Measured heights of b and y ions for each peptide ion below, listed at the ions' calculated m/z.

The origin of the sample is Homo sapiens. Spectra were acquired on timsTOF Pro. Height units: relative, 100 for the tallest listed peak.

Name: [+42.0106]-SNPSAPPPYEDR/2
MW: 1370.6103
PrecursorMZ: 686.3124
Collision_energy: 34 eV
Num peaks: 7
290.15 18 y2
582.25 100 y4
679.30 38 y5
776.36 50 y6
873.41 90 y7
944.45 60 y8
1031.48 37 y9

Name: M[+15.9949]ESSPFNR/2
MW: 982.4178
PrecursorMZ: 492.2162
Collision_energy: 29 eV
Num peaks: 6
289.16 73 y2
364.12 61 b3
436.23 100 y3
620.32 41 y5
707.35 42 y6
836.39 46 y7

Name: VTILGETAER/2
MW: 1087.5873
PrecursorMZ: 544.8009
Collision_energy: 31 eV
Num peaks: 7
375.20 53 y3
427.29 76 b4
476.25 52 y4
662.31 100 y6
775.39 99 y7
888.48 52 y8
989.53 50 y9

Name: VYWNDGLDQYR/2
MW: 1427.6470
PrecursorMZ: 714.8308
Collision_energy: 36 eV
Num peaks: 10
449.22 75 b3
466.24 100 y3
581.27 48 y4
694.35 23 y5
735.31 64 b6
751.37 70 y6
866.40 37 y7
963.42 62 b8
980.44 54 y8
1166.52 50 y9

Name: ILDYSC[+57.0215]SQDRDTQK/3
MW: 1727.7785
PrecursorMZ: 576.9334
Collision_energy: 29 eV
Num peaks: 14
342.20 58 b3
376.22 62 y3
569.25 92 y9++
592.30 77 b5
647.35 67 y5
694.30 100 y11++
751.81 94 y12++
752.33 86 b6
808.35 61 y13++
890.43 40 y7
977.46 34 y8
1137.50 85 y9
1224.53 47 y10
1387.59 47 y11

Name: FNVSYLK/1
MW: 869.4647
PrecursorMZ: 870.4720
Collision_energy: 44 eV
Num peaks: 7
361.19 41 b3
423.26 49 y3
448.22 40 b4
510.29 100 y4
609.36 20 y5
611.28 50 b5
724.37 53 b6